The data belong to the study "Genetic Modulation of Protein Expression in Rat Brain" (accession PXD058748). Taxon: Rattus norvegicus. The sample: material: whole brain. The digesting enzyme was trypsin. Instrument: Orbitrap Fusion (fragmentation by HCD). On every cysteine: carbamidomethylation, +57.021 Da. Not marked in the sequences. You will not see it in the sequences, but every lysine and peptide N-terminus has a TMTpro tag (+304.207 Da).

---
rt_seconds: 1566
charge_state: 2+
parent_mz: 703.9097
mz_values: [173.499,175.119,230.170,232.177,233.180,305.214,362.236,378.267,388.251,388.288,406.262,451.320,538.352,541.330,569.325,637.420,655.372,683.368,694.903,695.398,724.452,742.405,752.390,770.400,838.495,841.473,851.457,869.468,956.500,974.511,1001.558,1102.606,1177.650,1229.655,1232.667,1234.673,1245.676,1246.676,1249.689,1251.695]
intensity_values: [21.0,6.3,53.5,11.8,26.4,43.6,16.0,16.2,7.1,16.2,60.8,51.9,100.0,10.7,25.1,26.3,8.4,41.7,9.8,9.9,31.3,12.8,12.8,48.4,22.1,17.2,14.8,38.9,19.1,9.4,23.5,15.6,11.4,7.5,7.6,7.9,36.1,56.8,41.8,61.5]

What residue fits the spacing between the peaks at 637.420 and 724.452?
The separation is 87.032, consistent with serine (S) at residue mass 87.032.

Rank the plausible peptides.
TYNSVSK, probability 99%

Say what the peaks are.
451.320 y1
538.352 y2
637.420 y3
724.452 y4
838.495 y5
1001.558 y6
406.262 b1
569.325 b2
683.368 b3
770.400 b4
869.468 b5
956.500 b6
752.390 b4-H2O
851.457 b5-H2O
378.267 a1
541.330 a2
655.372 a3
742.405 a4
841.473 a5
694.903 precursor-H2O 2+
695.398 precursor-NH3 2+
305.214 tag ion

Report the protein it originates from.
Gamma-aminobutyric acid receptor subunit alpha-3 (Gabra3, P20236), residues 449 to 455.

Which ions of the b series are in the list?
b1, b2, b3, b4, b5 and b6.

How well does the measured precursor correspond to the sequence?
With a calculated m/z of 703.9104, the error comes to -1.0 ppm.

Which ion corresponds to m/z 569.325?
m/z 569.325 = b2; the first 2 residues (TY), charge 1+.